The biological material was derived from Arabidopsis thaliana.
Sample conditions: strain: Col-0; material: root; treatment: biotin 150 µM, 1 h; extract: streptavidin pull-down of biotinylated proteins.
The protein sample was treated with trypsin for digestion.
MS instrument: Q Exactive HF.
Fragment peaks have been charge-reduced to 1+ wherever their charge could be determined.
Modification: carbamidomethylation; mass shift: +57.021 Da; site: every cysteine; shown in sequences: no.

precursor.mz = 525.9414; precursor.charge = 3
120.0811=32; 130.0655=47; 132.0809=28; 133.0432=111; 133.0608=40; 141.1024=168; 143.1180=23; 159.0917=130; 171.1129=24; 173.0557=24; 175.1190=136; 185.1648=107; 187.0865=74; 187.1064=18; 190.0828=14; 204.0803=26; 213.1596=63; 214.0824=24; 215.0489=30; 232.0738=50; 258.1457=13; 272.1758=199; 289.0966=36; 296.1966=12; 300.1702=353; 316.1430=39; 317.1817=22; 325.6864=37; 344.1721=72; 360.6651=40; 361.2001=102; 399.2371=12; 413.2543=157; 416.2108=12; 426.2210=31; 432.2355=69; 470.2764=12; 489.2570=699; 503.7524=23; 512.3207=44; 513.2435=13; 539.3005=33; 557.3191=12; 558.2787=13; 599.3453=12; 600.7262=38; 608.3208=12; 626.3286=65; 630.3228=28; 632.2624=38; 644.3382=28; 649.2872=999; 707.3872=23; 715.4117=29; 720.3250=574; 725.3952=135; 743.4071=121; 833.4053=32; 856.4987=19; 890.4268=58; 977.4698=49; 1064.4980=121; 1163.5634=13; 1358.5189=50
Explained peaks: 175.1190 [y1]; 361.2001 [y2]; 432.2355 [y3]; 489.2570 [y4]; 649.2872 [y5]; 720.3250 [y6]; 360.6651 [y6^2+]; 833.4053 [y7]; 890.4268 [y8]; 977.4698 [y9]; 1064.4980 [y10]; 1163.5634 [y11]; 426.2210 [y12^3+]; 300.1702 [b2]; 413.2543 [b3]; 512.3207 [b4]; 743.4071 [b7]; 856.4987 [b8]; 344.1721 [y2-17]; 632.2624 [y5-17]; 630.3228 [y12-17^2+]; 725.3952 [b7-18]; 272.1758 [a2]; 715.4117 [a7]; 143.1180 [internal GL-28]; 171.1129 [internal GL]; 185.1648 [internal LV-28]; 187.1064 [internal VS]; 204.0803 [internal AC-28]; 213.1596 [internal LV]; 232.0738 [internal AC]; 258.1457 [internal SGL]; 289.0966 [internal ACG]; 399.2371 [internal WLV]; 133.0432 [immonium C(cam)]; 159.0917 [immonium W]
ID: LWLVSSGLACGAWR [99%]
Modified residues: only the fixed ones; Molecular formula: C72H110N20O18S; Intensity explained: 83%; Observed mass: 1574.802 Da; Order not shown by the fragments: L1-W2